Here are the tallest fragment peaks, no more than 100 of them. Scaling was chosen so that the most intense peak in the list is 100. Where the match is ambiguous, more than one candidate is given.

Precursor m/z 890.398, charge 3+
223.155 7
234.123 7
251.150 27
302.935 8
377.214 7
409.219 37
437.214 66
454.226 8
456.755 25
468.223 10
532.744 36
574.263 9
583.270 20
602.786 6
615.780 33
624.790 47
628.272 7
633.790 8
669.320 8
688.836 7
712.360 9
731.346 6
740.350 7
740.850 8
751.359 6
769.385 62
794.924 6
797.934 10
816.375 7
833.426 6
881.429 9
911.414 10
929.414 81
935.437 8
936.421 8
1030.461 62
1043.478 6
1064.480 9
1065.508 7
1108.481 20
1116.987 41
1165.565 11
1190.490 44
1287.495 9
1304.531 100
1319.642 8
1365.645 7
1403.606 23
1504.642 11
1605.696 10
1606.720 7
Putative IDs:
  ADIHPTYHETTVNC[Carbamidomethyl]TC[Carbamidomethyl]GSTFTTR, probability 99%
Mods: carbamidomethylation on C14 and carbamidomethylation on C16 | Elemental formula: C111H169N33O40S2 | Calculated monoisotopic mass: 2668.1646 Da | Bonds covered: 12 of 22 | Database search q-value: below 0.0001 | Species: Frankia alni | Observed mass: 2668.172 Da
Ions assigned: [(223.155, "int. IH-CO"), (251.150, "int. IH"), (377.214, "y3+"), (409.219, "a4+"), (437.214, "b4+"), (468.223, "b8++"), (532.744, "b9++"), (574.263, "b10-H2O++"), (583.270, "b10++"), (624.790, "b11-H2O++"), (628.272, "int. PTYHE"), (633.790, "b11++"), (712.360, "y6+"), (731.346, "b13-H2O++"), (740.350, "b13++"), (740.850, "b13++ isotope"), (769.385, "y7+"), (911.414, "y8-H2O+"), (929.414, "y8+"), (935.437, "b8+"), (1030.461, "y9+"), (1064.480, "b9+"), (1108.481, "y19-NH3++"), (1116.987, "y19++"), (1190.490, "y10+"), (1287.495, "y11-NH3+"), (1304.531, "y11+"), (1365.645, "b12+"), (1403.606, "y12+"), (1504.642, "y13+"), (1605.696, "y14+")]

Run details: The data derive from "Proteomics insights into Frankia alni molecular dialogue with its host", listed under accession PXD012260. Sample origin: Frankia alni ACN14a. Proteomic profiling of the nitrogen-fixing actinobacterium Frankia alni ACN14a to define proteins involved in its molecular dialogue with its actinorhizal plant host. Experimental condition: strain: ACN14a. The peptides come from proteins digested with trypsin. The mass spectrometer used for acquisition was Q Exactive.